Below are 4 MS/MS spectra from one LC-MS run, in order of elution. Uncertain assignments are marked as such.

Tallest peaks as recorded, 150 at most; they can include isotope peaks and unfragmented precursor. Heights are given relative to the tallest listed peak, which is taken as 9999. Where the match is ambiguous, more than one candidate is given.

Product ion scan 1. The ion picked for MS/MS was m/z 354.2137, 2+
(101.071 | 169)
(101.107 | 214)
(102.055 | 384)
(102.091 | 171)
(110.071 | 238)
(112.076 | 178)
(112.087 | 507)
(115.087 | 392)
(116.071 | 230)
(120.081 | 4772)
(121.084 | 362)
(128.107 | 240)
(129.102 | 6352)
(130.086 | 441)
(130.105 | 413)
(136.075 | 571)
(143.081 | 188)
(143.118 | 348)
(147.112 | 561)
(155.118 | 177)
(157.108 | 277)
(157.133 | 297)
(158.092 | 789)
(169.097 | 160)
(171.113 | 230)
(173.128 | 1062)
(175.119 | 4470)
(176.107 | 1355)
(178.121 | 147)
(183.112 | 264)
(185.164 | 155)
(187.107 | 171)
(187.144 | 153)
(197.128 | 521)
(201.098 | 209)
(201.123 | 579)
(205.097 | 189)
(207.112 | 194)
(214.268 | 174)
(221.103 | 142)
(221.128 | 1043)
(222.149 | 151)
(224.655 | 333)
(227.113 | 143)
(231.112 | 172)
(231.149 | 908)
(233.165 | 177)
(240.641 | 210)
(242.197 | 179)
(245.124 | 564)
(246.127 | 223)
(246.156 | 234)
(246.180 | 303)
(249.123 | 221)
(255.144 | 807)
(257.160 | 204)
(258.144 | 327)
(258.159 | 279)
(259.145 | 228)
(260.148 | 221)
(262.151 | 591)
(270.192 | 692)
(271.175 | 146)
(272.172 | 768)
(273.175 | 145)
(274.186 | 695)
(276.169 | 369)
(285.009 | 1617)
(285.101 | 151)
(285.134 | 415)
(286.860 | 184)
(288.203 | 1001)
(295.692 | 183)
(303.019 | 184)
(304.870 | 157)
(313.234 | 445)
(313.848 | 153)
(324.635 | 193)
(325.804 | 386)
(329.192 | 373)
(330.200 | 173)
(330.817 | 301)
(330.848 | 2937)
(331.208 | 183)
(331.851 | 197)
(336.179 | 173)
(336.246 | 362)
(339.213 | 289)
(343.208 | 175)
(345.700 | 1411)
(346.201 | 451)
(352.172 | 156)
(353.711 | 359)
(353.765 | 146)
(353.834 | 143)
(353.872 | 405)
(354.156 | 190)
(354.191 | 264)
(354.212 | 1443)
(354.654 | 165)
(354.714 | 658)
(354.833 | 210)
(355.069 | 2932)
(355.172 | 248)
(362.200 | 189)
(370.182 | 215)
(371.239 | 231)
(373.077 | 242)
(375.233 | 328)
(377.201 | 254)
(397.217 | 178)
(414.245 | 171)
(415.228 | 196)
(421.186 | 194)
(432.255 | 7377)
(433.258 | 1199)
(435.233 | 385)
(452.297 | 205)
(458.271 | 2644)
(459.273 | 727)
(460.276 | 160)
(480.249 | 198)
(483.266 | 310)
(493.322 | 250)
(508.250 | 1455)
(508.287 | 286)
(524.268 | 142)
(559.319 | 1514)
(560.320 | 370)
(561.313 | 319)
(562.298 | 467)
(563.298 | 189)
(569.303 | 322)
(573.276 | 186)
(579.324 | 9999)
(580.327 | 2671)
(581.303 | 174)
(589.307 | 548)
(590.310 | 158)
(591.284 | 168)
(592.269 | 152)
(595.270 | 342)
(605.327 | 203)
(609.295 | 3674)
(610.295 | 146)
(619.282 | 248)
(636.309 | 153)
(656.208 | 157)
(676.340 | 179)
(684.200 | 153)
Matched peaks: nothing assigned
Likeliest peptide: unassigned
Precursor neutral mass: 706.413 Da

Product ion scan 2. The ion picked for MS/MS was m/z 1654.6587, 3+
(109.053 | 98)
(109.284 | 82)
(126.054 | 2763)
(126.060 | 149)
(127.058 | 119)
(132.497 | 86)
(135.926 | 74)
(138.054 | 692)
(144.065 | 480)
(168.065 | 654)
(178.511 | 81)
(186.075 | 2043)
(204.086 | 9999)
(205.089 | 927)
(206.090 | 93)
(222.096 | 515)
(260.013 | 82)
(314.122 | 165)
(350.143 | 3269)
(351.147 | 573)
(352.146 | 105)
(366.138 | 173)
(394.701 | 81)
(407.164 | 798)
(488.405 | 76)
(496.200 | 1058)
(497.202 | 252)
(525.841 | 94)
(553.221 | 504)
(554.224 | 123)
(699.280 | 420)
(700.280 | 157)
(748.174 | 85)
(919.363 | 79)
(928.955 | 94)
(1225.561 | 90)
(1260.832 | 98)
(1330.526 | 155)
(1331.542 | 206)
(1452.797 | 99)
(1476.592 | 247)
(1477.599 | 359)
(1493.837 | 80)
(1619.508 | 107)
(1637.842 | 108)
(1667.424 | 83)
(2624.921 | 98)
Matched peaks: nothing assigned
Likeliest peptide: no confident match
Precursor neutral mass: 4960.954 Da

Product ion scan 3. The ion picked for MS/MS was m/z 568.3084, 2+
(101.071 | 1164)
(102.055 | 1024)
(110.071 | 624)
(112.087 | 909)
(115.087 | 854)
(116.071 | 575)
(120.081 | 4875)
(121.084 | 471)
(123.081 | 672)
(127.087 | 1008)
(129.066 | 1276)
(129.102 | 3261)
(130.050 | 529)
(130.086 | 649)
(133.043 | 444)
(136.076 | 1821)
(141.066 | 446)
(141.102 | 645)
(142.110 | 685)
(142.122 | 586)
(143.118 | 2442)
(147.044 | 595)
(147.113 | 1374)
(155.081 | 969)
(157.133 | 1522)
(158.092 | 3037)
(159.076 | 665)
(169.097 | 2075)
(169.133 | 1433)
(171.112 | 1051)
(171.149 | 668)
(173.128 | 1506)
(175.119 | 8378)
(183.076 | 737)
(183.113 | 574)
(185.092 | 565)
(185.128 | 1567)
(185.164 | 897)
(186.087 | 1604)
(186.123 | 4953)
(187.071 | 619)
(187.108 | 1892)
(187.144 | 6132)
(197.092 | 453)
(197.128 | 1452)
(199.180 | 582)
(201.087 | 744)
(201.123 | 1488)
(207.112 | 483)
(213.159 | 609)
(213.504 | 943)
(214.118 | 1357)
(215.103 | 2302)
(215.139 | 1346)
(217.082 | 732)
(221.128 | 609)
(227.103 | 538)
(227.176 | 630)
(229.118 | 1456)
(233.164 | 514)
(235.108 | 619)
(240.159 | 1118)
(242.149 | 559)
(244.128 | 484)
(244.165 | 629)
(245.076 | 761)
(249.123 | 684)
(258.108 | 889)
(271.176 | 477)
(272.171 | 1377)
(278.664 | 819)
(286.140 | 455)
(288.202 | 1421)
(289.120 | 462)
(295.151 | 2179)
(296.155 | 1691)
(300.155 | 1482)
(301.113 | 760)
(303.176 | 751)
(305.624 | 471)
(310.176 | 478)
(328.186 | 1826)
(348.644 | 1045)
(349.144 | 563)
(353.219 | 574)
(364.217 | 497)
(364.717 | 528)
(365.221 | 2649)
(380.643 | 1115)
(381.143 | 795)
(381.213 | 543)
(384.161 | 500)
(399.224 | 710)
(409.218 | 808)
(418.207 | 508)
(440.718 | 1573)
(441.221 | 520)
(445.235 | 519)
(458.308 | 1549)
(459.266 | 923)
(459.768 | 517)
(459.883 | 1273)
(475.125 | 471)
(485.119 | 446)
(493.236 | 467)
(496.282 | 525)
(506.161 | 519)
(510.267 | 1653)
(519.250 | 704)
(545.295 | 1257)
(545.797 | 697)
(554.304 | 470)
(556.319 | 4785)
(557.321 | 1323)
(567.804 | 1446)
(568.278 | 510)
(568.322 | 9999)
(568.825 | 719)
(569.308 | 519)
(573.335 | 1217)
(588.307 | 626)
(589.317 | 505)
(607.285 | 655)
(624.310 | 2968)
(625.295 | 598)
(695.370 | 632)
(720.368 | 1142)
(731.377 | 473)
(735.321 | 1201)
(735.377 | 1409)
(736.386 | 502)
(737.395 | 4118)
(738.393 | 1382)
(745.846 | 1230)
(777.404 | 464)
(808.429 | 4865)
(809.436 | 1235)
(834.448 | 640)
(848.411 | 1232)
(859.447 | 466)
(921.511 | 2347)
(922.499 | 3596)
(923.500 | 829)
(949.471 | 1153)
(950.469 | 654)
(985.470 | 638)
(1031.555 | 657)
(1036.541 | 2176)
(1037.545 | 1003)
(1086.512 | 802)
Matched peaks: [(175.119, "y1"), (808.429, "y7"), (737.395, "y6"), (158.092, "y1-17"), (624.310, "y5"), (921.511, "y8"), (215.103, "b2"), (1036.541, "y9"), (187.108, "a2"), (328.186, "b3"), (136.076, "imm. Y"), (510.267, "y4"), (300.155, "int(DLA)"), (738.393, "y6+i"), (809.436, "y7+i"), (720.368, "y6-17"), (1037.545, "y9+i"), (112.087, "imm. R-17"), (409.218, "y3"), (399.224, "b4"), (607.285, "y5-17"), (381.213, "b4-18"), (310.176, "b3-18"), (493.236, "y4-17"), (197.092, "b2-18")]
Likeliest peptide: VDLALNTAYR - 0.99
Backbone bonds with an ion: 8 of 9; Precursor neutral mass: 1134.602 Da; Residues the ladder does not order: A8-Y9
Probable co-eluting peptide: TIGAEFTHITDSEQR [z=3] - b2 215.139, y2 303.176, y4 519.250, y6 735.321, y7 848.411, y8 985.470, y9 1086.512

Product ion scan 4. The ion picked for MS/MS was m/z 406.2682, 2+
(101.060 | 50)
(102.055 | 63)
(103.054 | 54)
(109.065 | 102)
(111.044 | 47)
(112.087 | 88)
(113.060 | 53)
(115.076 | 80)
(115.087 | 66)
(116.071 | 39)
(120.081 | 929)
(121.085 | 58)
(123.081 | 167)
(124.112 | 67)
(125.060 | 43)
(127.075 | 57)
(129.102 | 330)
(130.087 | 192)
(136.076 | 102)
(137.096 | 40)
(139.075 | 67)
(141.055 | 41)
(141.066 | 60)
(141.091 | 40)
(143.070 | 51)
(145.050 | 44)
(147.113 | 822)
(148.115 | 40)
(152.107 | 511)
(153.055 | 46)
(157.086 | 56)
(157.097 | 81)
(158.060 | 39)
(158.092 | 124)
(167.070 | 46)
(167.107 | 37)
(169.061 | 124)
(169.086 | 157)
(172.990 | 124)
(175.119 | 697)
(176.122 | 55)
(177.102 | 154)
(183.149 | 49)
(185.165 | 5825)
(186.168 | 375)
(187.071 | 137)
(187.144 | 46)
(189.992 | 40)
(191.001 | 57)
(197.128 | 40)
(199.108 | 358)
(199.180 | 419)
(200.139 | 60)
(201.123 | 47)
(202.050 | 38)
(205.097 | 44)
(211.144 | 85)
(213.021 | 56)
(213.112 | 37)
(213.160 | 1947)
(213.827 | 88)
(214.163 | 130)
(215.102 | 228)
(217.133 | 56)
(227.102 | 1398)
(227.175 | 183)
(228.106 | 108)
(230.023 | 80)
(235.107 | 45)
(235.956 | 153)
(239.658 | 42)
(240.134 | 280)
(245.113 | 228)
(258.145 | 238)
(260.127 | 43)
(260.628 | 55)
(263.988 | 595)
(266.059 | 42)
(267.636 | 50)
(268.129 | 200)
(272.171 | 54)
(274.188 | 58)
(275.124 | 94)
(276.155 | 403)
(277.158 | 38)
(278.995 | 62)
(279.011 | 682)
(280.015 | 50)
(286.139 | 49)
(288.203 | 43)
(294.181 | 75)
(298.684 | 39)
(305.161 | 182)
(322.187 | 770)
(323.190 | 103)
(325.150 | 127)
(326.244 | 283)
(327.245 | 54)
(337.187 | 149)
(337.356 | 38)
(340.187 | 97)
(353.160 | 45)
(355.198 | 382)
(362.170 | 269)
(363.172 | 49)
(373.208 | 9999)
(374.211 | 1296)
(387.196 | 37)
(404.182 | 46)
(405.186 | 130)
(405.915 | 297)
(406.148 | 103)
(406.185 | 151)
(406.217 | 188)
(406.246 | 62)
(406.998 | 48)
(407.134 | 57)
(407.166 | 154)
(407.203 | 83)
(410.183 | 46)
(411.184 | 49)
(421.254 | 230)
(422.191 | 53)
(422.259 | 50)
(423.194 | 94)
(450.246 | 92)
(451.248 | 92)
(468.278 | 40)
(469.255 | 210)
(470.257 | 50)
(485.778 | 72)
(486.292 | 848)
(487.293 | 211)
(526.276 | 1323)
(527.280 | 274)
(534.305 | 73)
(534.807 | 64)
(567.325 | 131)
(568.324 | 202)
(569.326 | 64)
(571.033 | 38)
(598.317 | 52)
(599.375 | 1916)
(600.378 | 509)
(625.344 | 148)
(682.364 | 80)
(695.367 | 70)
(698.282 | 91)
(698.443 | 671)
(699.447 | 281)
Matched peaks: [(373.208, "y3"), (185.165, "a2"), (213.160, "b2"), (599.375, "y5"), (227.102, "int(PE)"), (374.211, "y3+i"), (486.292, "y4"), (147.113, "y1"), (698.443, "y6"), (600.378, "y5+i"), (199.180, "int(LI-28)"), (276.155, "y2"), (355.198, "y3-18"), (186.168, "a2+i"), (199.108, "int(PE-28)"), (129.102, "y1-18"), (326.244, "b3"), (699.447, "y6+i"), (258.145, "y2-18"), (487.293, "y4+i"), (130.087, "y1-17"), (227.175, "int(LI)"), (214.163, "b2+i"), (228.106, "int(PE)+i"), (340.187, "int(IPE)"), (211.144, "int(IP)"), (102.055, "imm. E"), (327.245, "b3+i"), (183.149, "int(IP-28)"), (148.115, "y1+i"), (468.278, "y4-18"), (277.158, "y2+i")]
Likeliest peptide: LVLIPEK - 0.95
Backbone bonds with an ion: 6 of 6; Precursor neutral mass: 810.522 Da; Residues the ladder does not order: none

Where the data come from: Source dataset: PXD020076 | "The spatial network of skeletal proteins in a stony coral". Organism: Stylophora pistillata. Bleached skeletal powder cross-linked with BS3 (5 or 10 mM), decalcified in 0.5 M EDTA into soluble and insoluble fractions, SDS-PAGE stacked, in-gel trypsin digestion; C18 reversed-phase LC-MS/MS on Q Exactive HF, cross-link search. Sample details: material: skeleton (cleaned skeletal powder); treatment: BS3 cross-linking; extract: EDTA-insoluble skeletal organic matrix. Protein digestion was performed with trypsin. The instrument was Q Exactive HF.